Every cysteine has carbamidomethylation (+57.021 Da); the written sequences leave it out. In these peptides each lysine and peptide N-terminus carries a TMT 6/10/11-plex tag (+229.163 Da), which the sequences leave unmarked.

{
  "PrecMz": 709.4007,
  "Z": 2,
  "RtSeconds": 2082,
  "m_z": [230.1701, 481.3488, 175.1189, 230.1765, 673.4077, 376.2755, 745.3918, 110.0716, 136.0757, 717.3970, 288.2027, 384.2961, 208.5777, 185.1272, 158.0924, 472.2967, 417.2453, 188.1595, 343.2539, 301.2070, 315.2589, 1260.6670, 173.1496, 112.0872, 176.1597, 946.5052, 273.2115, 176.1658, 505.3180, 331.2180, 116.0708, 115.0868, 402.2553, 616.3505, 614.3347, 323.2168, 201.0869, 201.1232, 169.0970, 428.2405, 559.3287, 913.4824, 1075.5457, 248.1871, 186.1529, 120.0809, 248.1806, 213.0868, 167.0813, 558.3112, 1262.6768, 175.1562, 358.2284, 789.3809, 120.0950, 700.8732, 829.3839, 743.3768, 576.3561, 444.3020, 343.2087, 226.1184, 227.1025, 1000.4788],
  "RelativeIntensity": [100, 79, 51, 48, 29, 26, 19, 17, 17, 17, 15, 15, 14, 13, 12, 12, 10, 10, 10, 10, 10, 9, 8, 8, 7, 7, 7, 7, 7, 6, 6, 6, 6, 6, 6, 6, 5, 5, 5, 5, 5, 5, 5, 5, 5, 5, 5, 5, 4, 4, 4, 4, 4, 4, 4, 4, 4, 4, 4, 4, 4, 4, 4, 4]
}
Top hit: LESGEPAEK - 0.99
Mods: only the fixed ones
Molecular formula: C56[13C]8H106N12[15N]2O21
Mass error: +0.2 ppm
Matched intensity: 35%
Protein: AT-rich interactive domain-containing protein 3B (ARID3B, Q8IVW6)
Position in protein: 428-436
Precursor neutral mass: 1416.787 Da
Peak annotations: {"376.28": "y1", "505.32": "y2", "576.36": "y3", "673.41": "y4", "946.51": "y7", "1075.55": "y8", "343.25": "b1", "472.30": "b2", "559.33": "b3", "616.35": "b4", "745.39": "b5", "913.48": "b7", "315.26": "a1", "444.30": "a2", "717.40": "a5", "230.17": "intact tag"}

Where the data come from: The analysed material came from Homo sapiens. Peptides were generated by digestion with trypsin. Data were collected with HCD fragmentation on Q Exactive HF.